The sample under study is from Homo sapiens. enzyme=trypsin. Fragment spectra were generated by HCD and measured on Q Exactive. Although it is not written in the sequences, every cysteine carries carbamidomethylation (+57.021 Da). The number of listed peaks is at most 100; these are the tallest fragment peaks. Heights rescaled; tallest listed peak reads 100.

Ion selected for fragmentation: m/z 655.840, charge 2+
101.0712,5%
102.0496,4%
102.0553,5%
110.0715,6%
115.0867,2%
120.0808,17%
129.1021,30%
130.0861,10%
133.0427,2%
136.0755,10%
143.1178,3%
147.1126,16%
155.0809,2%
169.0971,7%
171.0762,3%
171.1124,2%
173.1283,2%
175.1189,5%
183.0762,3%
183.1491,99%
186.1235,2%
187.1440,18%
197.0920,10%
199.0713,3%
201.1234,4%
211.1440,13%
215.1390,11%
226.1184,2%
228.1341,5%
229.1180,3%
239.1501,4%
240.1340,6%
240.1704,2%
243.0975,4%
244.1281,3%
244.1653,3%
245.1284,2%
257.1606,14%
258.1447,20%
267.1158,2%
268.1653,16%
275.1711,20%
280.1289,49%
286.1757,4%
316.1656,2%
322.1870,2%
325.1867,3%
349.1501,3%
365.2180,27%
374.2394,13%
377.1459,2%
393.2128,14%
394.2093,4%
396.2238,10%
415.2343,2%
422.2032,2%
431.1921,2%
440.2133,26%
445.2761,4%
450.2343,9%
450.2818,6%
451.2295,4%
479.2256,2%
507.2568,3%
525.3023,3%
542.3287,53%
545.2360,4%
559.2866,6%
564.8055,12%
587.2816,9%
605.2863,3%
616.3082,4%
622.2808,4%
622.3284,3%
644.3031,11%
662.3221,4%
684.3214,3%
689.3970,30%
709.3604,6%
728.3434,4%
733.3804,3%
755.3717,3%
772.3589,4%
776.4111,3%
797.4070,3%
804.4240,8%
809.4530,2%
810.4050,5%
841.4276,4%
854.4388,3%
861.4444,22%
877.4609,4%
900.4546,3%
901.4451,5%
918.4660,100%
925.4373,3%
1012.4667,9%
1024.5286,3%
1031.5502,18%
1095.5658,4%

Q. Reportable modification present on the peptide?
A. Yes, it carries cyclisation to pyroglutamate on the N-terminus.

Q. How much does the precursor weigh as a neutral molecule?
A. 1309.665 Da; that is (m/z − 1.00728) times 2.

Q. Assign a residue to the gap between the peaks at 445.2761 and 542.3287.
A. Subtraction gives 97.0526, which matches the residue mass of proline (P) (97.0528).

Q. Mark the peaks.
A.
y1	147.1126
y2	275.1711
y3	374.2394
y4	445.2761
y5	542.3287
y6	689.3970
y7	804.4240
y8	861.4444
y9	918.4660
y10	1031.5502
y11++	564.8055
b2	183.0762
b3	280.1289
b4	393.2128
b5	450.2343
b6	507.2568
b7	622.2808
y1-H2O	129.1021
y1-NH3	130.0861
y2-H2O	257.1606
y2-NH3	258.1447
y5-NH3	525.3023
y9-H2O	900.4546
y9-NH3	901.4451
a2	155.0809
a4	365.2180
internal-IG-CO	143.1178
internal-AP	169.0971
internal-IG	171.1124
internal-PI-CO	183.1491
internal-PI	211.1440
internal-VQ	228.1341
internal-FP	245.1284
internal-PIG	268.1653
internal-FPA	316.1656
internal-PIGG	325.1867
internal-GGDF	377.1459
internal-PAVQ	396.2238
internal-FPAV	415.2343
internal-DFPA	431.1921
internal-PIGGD	440.2133
internal-PIGGDF	587.2816
immonium Q	101.0712
immonium F	120.0808

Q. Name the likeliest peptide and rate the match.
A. [-17.0265]-QAPIGGDFPAVQK
Probability: 99%
Next best: none close

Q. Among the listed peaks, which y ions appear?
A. y1, y2, y3, y4, y5, y6, y7, y8, y9, y10 and y11.

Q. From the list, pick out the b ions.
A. b2, b3, b4, b5, b6 and b7.

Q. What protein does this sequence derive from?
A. Dystrophin (DMD, P11532), residues 2831 to 2843.

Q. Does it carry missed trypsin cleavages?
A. It has none.